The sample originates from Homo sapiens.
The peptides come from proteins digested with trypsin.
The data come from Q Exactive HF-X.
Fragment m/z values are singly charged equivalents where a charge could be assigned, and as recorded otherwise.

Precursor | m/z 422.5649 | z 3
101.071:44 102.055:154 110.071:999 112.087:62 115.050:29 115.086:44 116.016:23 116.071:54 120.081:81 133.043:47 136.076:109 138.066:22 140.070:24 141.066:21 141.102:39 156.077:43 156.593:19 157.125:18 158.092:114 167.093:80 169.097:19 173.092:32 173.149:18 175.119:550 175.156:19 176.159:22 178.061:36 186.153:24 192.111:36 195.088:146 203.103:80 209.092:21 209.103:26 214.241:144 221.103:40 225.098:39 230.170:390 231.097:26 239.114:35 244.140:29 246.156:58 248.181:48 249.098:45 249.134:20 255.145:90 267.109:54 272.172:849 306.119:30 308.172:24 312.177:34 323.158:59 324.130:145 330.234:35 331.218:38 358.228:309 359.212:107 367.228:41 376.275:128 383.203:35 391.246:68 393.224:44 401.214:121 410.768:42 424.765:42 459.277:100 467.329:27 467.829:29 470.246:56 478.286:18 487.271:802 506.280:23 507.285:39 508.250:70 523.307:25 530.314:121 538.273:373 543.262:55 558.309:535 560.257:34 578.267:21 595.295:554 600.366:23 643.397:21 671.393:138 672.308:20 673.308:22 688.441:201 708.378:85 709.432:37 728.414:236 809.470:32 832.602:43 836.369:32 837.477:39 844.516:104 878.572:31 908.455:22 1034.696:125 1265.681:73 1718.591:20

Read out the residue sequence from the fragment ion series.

The precursor, m/z 422.5649 with charge state 3+, has neutral mass 1264.673 Da.

y-ion series, C-terminus onward, starting at 19.018 (water plus a proton):
y1 175.119: +156.101 = R
y2 272.172: +97.053 = P
y3 401.214: +129.042 = E
y4 538.273: +137.059 = H
y5 595.295: +57.022 = G
y6 708.378: +113.083 = L/I
y8 908.455: +200.077 = tentatively A + E, order unknown
Last y -> MH+ (whole peptide): 357.23 = Q with the terminal +229.16

Stepping through the b ions from the N-terminus, beginning from a proton (1.007):
b1 358.228: +357.221 = Q with the terminal +229.16
b2 487.271: +129.043 = E
b3 558.309: +71.038 = A
b4 671.393: +113.084 = L/I
b5 728.414: +57.021 = G

The matching peptide is [TMT6plex]-QEALGHEPR; 1264.673 Da is its calculated mass. Note that the steps do not separate L from I.

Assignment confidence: very high, 99%
Marked peaks:
* 101.07 = imm Q
* 102.06 = imm E
* 110.07 = imm H
* 112.09 = imm R-NH3
* 158.09 = y1-NH3
* 167.09 = int GH-CO
* 175.12 = y1
* 195.09 = int GH
* 230.17 = intact tag
* 239.11 = int HE-CO
* 249.10 = int HE-H2O
* 255.15 = y2-NH3
* 267.11 = int HE
* 272.17 = y2
* 306.12 = int GHE-H2O
* 308.17 = int LGH
* 324.13 = int GHE
* 330.23 = a1
* 358.23 = b1
* 383.20 = y3-H2O
* 401.21 = y3
* 459.28 = a2
* 470.25 = b2-NH3
* 487.27 = b2
* 530.31 = a3
* 538.27 = y4
* 558.31 = b3
* 578.27 = y5-NH3
* 595.30 = y5
* 643.40 = a4
* 671.39 = b4
* 708.38 = y6
* 728.41 = b5
* 908.46 = y8
* 1265.68 = precursor